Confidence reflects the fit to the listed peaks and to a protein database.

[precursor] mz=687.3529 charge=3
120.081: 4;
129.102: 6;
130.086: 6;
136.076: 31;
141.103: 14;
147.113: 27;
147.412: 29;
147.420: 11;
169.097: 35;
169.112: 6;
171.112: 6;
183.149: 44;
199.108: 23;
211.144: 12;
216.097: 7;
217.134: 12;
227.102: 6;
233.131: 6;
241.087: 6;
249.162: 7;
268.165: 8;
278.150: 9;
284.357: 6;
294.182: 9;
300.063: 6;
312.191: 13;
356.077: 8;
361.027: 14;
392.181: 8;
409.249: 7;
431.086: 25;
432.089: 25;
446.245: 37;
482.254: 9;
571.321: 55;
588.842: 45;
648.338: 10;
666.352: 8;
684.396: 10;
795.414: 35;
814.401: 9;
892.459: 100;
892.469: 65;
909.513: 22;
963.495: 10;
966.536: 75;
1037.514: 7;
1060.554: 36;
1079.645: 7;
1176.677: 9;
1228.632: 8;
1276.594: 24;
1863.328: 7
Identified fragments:
- 147.113: y1 +K
- 278.150: y2 +M
- 446.245: y4 +PA
- 648.338: y6 +TT
- 795.414: y7 +F
- 892.459: y8 +P
- 963.495: y9 +A
- 482.254: y9++
- 1060.554: y10 +P
- 1228.632: y12 +PA
- 392.181: b3 +LYD
- 129.102: y1-H2O
- 130.086: y1-NH3
- 814.401: b7-H2O
- 249.162: a2
- 294.182: int PIT-H2O
- 312.191: int PIT
- 120.081: imm(F)
- 136.076: imm(Y)
Candidate: LYDEPITPAPAPFTTPAMK
Probability: 99%
PTMs: none
Molecular formula: C96H146N20O28S
Theoretical neutral mass: 2059.0336 Da
Bonds covered: 10 of 18

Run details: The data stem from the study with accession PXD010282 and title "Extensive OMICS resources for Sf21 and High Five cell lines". Organisms in this study: Spodoptera frugiperda and Trichoplusia ni. For digestion, trypsin was used. Fragment m/z values are singly charged equivalents where a charge could be assigned, and as recorded otherwise.